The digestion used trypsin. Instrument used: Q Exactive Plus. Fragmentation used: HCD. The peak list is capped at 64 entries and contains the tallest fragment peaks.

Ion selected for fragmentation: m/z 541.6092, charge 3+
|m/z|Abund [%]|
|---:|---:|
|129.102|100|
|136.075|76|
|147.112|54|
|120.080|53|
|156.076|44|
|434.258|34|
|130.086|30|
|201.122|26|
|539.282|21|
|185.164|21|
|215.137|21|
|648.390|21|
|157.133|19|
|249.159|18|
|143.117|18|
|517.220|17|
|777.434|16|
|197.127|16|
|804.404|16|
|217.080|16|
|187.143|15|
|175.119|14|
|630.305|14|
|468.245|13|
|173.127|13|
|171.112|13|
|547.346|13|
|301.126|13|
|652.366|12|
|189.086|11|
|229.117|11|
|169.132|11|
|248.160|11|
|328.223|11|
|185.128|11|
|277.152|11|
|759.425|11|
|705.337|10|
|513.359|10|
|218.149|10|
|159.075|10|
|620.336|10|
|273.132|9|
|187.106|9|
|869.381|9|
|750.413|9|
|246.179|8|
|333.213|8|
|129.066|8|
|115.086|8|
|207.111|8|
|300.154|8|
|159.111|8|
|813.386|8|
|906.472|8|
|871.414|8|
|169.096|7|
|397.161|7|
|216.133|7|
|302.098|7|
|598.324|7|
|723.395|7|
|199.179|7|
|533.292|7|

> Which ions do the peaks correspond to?
147.112 y1; 246.179 y2; 333.213 y3; 434.258 y4; 547.346 y5; 648.390 y6; 777.434 y7; 906.472 y8; 216.133 b2; 517.220 b5; 630.305 b6; 129.102 y1-H2O; 130.086 y1-NH3; 759.425 y7-H2O; 302.098 internal GED

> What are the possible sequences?
SKGEDISEETITSVK
Conf.: 0.99